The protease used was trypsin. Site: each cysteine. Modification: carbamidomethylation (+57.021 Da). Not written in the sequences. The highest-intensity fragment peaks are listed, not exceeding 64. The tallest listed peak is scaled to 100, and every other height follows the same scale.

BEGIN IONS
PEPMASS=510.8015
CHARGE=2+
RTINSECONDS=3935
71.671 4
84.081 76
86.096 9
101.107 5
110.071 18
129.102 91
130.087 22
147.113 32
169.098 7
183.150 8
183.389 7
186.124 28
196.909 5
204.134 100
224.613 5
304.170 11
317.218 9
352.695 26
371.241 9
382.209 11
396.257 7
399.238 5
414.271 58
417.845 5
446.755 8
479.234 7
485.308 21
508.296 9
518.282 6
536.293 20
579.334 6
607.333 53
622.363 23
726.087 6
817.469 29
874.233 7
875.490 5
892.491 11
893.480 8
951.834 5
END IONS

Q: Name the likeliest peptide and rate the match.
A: KGNVHAPIGK (99%)

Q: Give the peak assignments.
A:
84.08 → immonium K-NH3
86.10 → immonium L/I
101.11 → a1+
110.07 → immonium H
129.10 → y1-H2O+
130.09 → y1-NH3+
147.11 → y1+
169.10 → b2-NH3+
186.12 → b2+
204.13 → y2+
304.17 → b6++
317.22 → y3+
352.70 → b7++
371.24 → a4+
382.21 → b4-NH3+
396.26 → y4-H2O+
399.24 → b4+
414.27 → y4+
446.76 → y9++
485.31 → y5+
508.30 → a5+
518.28 → b5-H2O+
536.29 → b5+
579.33 → a6+
607.33 → b6+
622.36 → y6+
817.47 → b8+
892.49 → y9+

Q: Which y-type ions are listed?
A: y1, y2, y3, y4, y5, y6 and y9.

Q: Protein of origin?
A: Large ribosomal subunit protein uL1 (rplA, P56029, Helicobacter pylori), residues 169 to 178.